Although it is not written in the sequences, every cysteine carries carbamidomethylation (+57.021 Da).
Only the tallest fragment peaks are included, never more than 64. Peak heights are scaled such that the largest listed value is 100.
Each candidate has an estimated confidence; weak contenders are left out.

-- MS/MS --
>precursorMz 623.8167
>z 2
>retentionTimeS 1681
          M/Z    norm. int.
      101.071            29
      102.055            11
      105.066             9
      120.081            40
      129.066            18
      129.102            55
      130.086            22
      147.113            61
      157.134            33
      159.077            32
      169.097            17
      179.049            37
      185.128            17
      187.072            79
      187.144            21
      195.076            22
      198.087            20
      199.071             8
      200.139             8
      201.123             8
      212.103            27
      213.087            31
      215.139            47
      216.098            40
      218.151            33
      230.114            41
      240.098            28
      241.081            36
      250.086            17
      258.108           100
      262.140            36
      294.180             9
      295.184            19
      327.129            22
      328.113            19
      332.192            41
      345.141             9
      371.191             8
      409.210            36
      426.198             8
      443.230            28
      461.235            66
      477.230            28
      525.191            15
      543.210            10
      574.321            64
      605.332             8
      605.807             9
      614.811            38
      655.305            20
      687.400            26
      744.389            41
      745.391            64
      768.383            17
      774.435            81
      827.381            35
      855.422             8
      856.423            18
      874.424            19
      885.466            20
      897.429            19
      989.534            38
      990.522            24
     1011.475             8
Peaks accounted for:
mz,ion
258.11,b2+
774.44,y7+
461.24,y4+
574.32,y5+
147.11,y1+
129.10,y1-H2O+
332.19,y3+
230.11,a2+
216.10,SQ internal
614.81,p-H2O++
989.53,y9+
241.08,b2-NH3+
218.15,y2+
101.07,a1+
240.10,b2-H2O+
443.23,y4-H2O+
687.40,y6+
130.09,y1-NH3+
327.13,b3-H2O+
198.09,SQ-H2O internal
885.47,y8-NH3+
655.31,b6-H2O+
328.11,b3-NH3+
897.43,b8-H2O+
768.38,b7-H2O+
102.06,immonium E
543.21,b5-NH3+
345.14,b3+
1011.48,b9-H2O+
200.14,y2-H2O+
201.12,y2-NH3+
First choice: QESQSLIENAK
How sure: 0.99
Modified residues: none
Chemical formula: C51H87N15O21
Calculated monoisotopic mass: 1245.6201 Da
Share of listed intensity explained: 55%
Bond coverage: 9 of 10
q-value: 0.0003
Stretches of unproven order: Q1-E2

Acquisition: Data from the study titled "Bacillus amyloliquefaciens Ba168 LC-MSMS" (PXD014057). Organism(s): Bacillus amyloliquefaciens. Conditions of this sample: strain: Ba168 (CGMCC 6462); material: culture supernatant proteins; medium: inorganic nitrogen medium (glucose, ammonium sulfate); time: 72 h; extract: ammonium sulfate precipitate, tryptic digest. The proteins underwent trypsin digestion. Spectra were acquired on Q Exactive.